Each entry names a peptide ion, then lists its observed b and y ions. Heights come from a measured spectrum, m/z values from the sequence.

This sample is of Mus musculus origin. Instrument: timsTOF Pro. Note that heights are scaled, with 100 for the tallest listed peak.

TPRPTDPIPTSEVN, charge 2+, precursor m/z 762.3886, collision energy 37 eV
[355.209:18] b3+ | [448.204:26] y4+ | [549.251:15] y5+ | [553.309:14] b5+ | [646.304:69] y6+ |
[668.336:58] b6+ | [759.388:12] y7+ | [765.389:21] b7+ | [856.441:17] y8+ | [878.473:100] b8+ |
[1076.573:8] b10+

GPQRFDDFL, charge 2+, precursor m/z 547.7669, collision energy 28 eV
[439.241:54] b4+ | [509.224:26] y4+ | [586.310:27] b5+ | [656.293:26] y5+ | [701.337:56] b6+ |
[812.394:47] y6+ | [816.363:94] b7+ | [940.452:26] y7+ | [963.432:100] b8+

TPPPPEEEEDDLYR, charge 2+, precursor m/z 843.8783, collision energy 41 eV
[296.160:100] b3+ | [393.213:16] b4+ | [451.266:34] y3+ | [566.293:38] y4+ | [619.309:18] b6+ |
[681.320:31] y5+ | [810.363:41] y6+ | [1068.448:33] y8+

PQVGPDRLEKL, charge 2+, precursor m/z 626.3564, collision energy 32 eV
[325.187:44] b3+ | [382.208:45] b4+ | [389.239:51] y3+ | [502.324:44] y4+ | [594.288:19] b6+ |
[658.425:43] y5+ | [773.452:63] y6+ | [863.473:32] b8+ | [870.504:40] y7+ | [927.526:100] y8+ |
[992.516:7] b9+ | [1026.594:41] y9+

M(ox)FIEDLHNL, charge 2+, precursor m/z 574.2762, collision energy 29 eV
[383.204:65] y3+ | [408.195:97] b3+ | [496.288:67] y4+ | [537.238:96] b4+ | [611.315:60] y5+ |
[652.265:56] b5+ | [740.357:88] y6+ | [765.349:18] b6+ | [853.441:100] y7+ | [1000.510:20] y8+ |
[1016.451:40] b8+

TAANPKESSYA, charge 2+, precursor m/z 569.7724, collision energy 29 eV
[340.150:35] y3+ | [358.172:50] b4+ | [583.320:24] b6+ | [684.320:5] y6+ | [712.362:28] b7+ |
[781.373:100] y7+ | [799.394:19] b8+ | [886.427:42] b9+ | [895.416:47] y8+ | [966.453:51] y9+ |
[1049.490:30] b10+